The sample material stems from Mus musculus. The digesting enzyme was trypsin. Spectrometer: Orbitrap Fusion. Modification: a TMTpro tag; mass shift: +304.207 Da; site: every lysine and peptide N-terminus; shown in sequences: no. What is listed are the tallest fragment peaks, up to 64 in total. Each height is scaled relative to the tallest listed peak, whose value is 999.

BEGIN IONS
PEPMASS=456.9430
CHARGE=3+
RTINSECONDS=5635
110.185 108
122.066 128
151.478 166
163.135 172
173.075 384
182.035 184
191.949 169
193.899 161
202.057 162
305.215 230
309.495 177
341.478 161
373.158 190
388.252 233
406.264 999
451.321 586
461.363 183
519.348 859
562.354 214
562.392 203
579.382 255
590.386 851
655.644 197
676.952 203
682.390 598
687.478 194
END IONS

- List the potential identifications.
  TIAPCQK
Assignment confidence: 99%

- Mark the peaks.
  451.321 [y1], 579.382 [y2], 682.390 [y3], 406.264 [b1], 519.348 [b2], 590.386 [b3], 562.354 [y2-NH3], 562.392 [a3], 305.215 [tag ion]